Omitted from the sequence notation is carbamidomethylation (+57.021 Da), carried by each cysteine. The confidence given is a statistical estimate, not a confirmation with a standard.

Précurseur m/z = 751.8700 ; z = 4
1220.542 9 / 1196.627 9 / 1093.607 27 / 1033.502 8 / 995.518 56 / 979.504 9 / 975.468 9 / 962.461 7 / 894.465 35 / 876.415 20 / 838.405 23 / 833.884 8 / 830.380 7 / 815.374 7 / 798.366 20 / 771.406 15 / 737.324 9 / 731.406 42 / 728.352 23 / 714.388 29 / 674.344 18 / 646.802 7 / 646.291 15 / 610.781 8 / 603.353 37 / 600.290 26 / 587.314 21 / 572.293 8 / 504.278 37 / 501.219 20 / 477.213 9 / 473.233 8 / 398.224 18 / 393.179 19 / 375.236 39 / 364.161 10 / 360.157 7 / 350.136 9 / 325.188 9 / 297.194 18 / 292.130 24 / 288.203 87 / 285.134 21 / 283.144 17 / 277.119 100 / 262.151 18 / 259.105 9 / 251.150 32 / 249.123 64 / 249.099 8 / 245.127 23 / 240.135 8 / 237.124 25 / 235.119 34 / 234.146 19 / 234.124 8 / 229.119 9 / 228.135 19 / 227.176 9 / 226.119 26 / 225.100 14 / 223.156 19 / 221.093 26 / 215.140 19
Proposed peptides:
* FEVPHEHVQSFSGNAAASLTYQVEISR picked at isotope +1 [90%]
Molecular formula: C133H199N37O43 | Backbone bonds with an ion: 10 of 26 | Protein: Maltase-glucoamylase (MGAM, O43451) | Protein positions: 195-221 | Order not shown by the fragments: F1-E2, V3-V8, Q9-N14, A16-L19, Q22-V23, S26-R27
Marked peaks: y2 = 262.151 | y3 = 375.236 | y4 = 504.278 | y6 = 731.406 | y7 = 894.465 | y8 = 995.518 | b2 = 277.119 | b8 = 975.468 | b14^2+ = 798.366 | b15^2+ = 833.884 | y2-NH3 = 245.127 | b2-H2O = 259.105 | a2 = 249.123 | int LT = 215.140 | int VQ = 228.135 | int EV = 229.119 | int PH = 235.119 | int YQ = 292.130 | int PHE = 364.161 | int TYQ = 393.179 | int PHEH = 501.219 | int PHEHV = 600.290 | int PHEHVQ = 728.352

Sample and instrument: The sample was taken from Homo sapiens. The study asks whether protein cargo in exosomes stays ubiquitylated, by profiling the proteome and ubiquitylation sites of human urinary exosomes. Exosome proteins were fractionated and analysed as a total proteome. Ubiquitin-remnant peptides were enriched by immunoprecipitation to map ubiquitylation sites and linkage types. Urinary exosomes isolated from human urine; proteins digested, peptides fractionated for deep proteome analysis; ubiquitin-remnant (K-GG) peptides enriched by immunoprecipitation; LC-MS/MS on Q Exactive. Sample details: material: urinary exosomes. Protease for the digest: trypsin. Method used for fragmentation: HCD.